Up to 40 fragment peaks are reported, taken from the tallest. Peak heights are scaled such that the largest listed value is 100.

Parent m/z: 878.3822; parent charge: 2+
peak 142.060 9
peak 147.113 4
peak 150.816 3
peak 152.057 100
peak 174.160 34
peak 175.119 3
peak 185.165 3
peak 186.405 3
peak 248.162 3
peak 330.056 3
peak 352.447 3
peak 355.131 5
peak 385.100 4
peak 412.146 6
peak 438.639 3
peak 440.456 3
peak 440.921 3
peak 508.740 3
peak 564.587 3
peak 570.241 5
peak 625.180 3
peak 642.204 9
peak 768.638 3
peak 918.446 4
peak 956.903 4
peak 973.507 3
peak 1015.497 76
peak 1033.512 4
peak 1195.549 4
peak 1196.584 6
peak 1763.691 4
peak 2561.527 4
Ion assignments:
147.113,y_1
355.131,b_3
412.146,b_4
570.241,internal PDDEI
625.180,b_6-NH3
642.204,b_6
918.446,y_8
1015.497,y_9
What it could be:
1) [-17.0265]-QENGDDVPDDEIAEVK (prob. 0.90)
Modified residues: cyclisation to pyroglutamate on the N-terminus
Precursor error: +0.9 ppm
Order not shown by the fragments: Q1-N3, D9-V15

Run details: The sample analysed here came from Caenorhabditis elegans. Sample details: material: whole worm lysate, RNA bait pulldown; time: gravid adult; medium: NGM plates with E. coli HB101. Proteolysis was carried out with trypsin. The instrument was Q Exactive. Fragment m/z values are singly charged equivalents where a charge could be assigned, and as recorded otherwise.